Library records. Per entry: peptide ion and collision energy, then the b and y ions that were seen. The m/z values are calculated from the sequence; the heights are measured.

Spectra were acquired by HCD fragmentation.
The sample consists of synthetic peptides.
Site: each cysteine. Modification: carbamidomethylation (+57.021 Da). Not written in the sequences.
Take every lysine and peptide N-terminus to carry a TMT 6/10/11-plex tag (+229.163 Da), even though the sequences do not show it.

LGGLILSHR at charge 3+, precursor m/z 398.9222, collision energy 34
<pre>
[156.593,4] <y_2 2+>
[175.119,39] <y_1>
[200.109,4] <y_3 2+>
[256.651,4] <y_4 2+>
[312.178,11] <y_2>
[343.254,8] <b_1>
[399.210,67] <y_3>
[400.276,12] <b_2>
[457.297,100] <b_3>
[512.294,74] <y_4>
[570.381,92] <b_4>
[625.378,13] <y_5>
[683.465,16] <b_5>
</pre>

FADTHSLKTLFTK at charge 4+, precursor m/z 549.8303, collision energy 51
<pre>
[376.276,18] <y_1>
[377.239,24] <b_1>
[401.208,5] <b_5 2+>
[444.724,5] <b_6 2+>
[448.276,19] <b_2>
[477.323,19] <y_2>
[563.303,100] <b_3>
[598.394,2] <y_6 2+>
[624.392,14] <y_3>
[664.350,25] <b_4>
[698.452,1] <y_8 2+>
[737.476,4] <y_4>
[801.409,1] <b_5>
[838.524,3] <y_5>
</pre>

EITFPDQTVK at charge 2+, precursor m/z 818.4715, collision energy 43
<pre>
[359.213,100] <b_1>
[376.276,38] <y_1>
[472.297,36] <b_2>
[475.344,14] <y_2>
[573.345,33] <b_3>
[576.392,8] <y_3>
[704.450,8] <y_4>
[720.413,9] <b_4>
[819.477,2] <y_5>
[916.530,8] <y_6>
[932.493,4] <b_6>
[1063.599,1] <y_7>
</pre>

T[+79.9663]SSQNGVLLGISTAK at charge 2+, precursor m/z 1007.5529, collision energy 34
<pre>
[376.276,100] <y_1>
[411.184,18] <b_1>
[447.313,26] <y_2>
[498.216,4] <b_2>
[548.361,21] <y_3>
[635.393,50] <y_4>
[713.307,6] <b_4>
[802.464,3] <y_14 2+>
[805.498,51] <y_6>
[827.350,5] <b_5>
[884.371,3] <b_6>
[918.582,28] <y_7>
[983.440,11] <b_7>
[1031.666,27] <y_8>
[1096.524,4] <b_8>
[1187.756,11] <y_10>
[1301.799,7] <y_11>
[1429.858,4] <y_12>
[1516.890,3] <y_13>
[1603.922,4] <y_14>
</pre>

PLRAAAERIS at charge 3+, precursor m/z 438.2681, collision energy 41
<pre>
[106.050,26] <y_1>
[219.134,10] <y_2>
[298.708,23] <b_3 2+>
[327.223,14] <b_1>
[334.226,5] <b_4 2+>
[369.745,26] <b_5 2+>
[375.235,30] <y_3>
[405.263,38] <b_6 2+>
[440.307,65] <b_2>
[469.785,82] <b_7 2+>
[493.791,8] <y_9 2+>
[504.278,26] <y_4>
[575.315,66] <y_5>
[646.352,65] <y_6>
[717.389,100] <y_7>
[738.482,7] <b_5>
[938.562,13] <b_7>
</pre>

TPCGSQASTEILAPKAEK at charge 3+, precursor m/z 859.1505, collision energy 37
<pre>
[331.218,78] <b_1>
[376.276,41] <y_1>
[467.310,4] <y_4 2+>
[505.318,11] <y_2>
[515.837,100] <y_5 2+>
[551.355,49] <y_6 2+>
[576.355,15] <y_3>
[588.301,13] <b_3>
[607.897,22] <y_7 2+>
[645.323,9] <b_4>
[664.439,17] <y_8 2+>
[728.961,4] <y_9 2+>
[732.355,10] <b_5>
[779.484,8] <y_10 2+>
[858.519,29] <y_12 2+>
[860.413,22] <b_6>
[931.451,15] <b_7>
[994.575,6] <y_15 2+>
[1018.482,9] <b_8>
[1030.666,82] <y_5>
[1074.590,6] <y_16 2+>
[1101.703,32] <y_6>
[1119.530,8] <b_9>
[1123.117,21] <y_17 2+>
[1214.787,16] <y_7>
[1248.573,29] <b_10>
[1327.871,5] <y_8>
[1361.657,11] <b_11>
[1474.741,7] <b_12>
[1545.778,6] <b_13>
</pre>

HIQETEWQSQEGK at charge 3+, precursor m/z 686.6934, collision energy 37
<pre>
[304.690,18] <b_3 2+>
[367.229,46] <b_1>
[369.211,19] <b_4 2+>
[376.276,18] <y_1>
[419.735,15] <b_5 2+>
[433.297,100] <y_2>
[453.248,1] <y_6 2+>
[480.313,37] <b_2>
[484.256,13] <b_6 2+>
[562.340,64] <y_3>
[577.296,5] <b_7 2+>
[608.372,25] <b_3>
[641.325,2] <b_8 2+>
[690.398,23] <y_4>
[737.414,27] <b_4>
[777.430,60] <y_5>
[838.462,17] <b_5>
[905.489,8] <y_6>
[967.505,56] <b_6>
[1091.568,2] <y_7>
[1153.584,10] <b_7>
[1281.642,2] <b_8>
</pre>

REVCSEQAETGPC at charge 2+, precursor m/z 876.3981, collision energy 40
<pre>
[179.048,38] <y_1>
[276.101,100] <y_2>
[333.123,26] <y_3>
[386.271,5] <b_1>
[434.170,4] <y_4>
[495.747,20] <b_6 2+>
[515.314,5] <b_2>
[559.777,45] <b_7 2+>
[595.295,19] <b_8 2+>
[659.817,18] <b_9 2+>
[710.340,5] <b_10 2+>
[990.488,13] <b_6>
[1118.546,9] <b_7>
[1189.583,4] <b_8>
[1318.626,7] <b_9>
</pre>